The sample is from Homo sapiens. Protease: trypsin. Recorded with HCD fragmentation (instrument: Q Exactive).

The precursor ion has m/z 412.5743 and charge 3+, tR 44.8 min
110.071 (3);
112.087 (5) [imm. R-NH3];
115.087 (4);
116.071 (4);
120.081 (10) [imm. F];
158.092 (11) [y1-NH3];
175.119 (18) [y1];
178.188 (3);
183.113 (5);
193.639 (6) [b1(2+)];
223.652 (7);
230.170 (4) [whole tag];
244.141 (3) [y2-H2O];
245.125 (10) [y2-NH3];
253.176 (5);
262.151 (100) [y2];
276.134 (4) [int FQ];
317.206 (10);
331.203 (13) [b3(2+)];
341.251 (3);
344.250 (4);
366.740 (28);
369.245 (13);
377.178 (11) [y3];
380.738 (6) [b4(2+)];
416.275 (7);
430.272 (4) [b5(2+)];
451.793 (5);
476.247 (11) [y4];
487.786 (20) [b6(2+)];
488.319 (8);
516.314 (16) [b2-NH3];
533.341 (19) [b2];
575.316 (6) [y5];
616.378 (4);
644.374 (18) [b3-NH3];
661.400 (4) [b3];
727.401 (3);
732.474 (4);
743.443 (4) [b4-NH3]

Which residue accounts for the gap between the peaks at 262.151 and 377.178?
Gap: 115.027 | Match: aspartate (D) | Residue mass: 115.027

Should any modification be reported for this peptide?
Yes, report a TMT 6/10/11-plex tag on the N-terminus.

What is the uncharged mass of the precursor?
1234.701 Da, the result of (m/z minus 1.00728) times 3.

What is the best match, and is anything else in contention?
[TMT6plex]-RFQVVDSR - 0.99

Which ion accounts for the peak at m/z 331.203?
At m/z 331.203 the ion is b3(2+), which denotes the first 3 residues (RFQ), charge 2+.

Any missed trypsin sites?
1 skipped, after R1.

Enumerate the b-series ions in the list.
b1, b2, b3, b4, b5 and b6.